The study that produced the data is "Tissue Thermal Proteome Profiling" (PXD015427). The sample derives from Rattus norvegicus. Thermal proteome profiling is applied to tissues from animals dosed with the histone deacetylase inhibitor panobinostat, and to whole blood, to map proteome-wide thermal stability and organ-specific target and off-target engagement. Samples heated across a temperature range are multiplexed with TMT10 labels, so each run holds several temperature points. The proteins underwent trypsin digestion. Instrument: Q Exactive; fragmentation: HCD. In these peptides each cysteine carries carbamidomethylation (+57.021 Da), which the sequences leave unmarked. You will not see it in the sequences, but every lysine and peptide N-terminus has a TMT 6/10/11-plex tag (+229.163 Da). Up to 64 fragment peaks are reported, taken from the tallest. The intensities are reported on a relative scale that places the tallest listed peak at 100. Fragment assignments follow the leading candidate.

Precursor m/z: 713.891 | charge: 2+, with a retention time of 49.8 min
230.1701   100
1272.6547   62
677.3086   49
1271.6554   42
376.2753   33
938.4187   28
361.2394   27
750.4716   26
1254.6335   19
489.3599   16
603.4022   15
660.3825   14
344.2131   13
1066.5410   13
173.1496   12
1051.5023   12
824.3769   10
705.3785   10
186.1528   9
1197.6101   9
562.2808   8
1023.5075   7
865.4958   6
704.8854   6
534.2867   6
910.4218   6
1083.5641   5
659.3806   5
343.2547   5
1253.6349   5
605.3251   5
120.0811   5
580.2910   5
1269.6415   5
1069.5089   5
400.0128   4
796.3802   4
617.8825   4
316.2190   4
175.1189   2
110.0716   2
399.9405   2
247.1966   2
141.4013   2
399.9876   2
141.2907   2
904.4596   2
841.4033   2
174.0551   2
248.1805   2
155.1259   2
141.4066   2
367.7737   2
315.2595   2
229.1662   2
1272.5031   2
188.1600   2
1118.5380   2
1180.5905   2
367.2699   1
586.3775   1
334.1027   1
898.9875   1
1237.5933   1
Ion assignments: {"376.2753": "y1 +K", "489.3599": "y2 +L", "603.4022": "y3 +N", "750.4716": "y4 +F", "865.4958": "y5 +D", "1083.5641": "y6 +W(+31.99)", "344.2131": "b1 +N", "562.2808": "b2 +W(+31.99)", "677.3086": "b3 +D", "824.3769": "b4 +F", "938.4187": "b5 +N", "1051.5023": "b6 +L", "586.3775": "y3-NH3", "1066.5410": "y6-NH3", "316.2190": "a1", "534.2867": "a2", "796.3802": "a4", "910.4218": "a5", "1023.5075": "a6", "704.8854": "precursor-H2O²⁺", "705.3785": "precursor-NH3²⁺", "334.1027": "int(W(+31.99)D)", "120.0811": "F immonium", "230.1701": "intact tag"}
First choice: NW(+31.99)DFNLK
ID confidence: 90%
Alternatives: none in contention
Elemental formula: C60[13C]8H101N13[15N]2O18
Calculated mass: 1425.7658 Da
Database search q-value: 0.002
Order taken from the database: none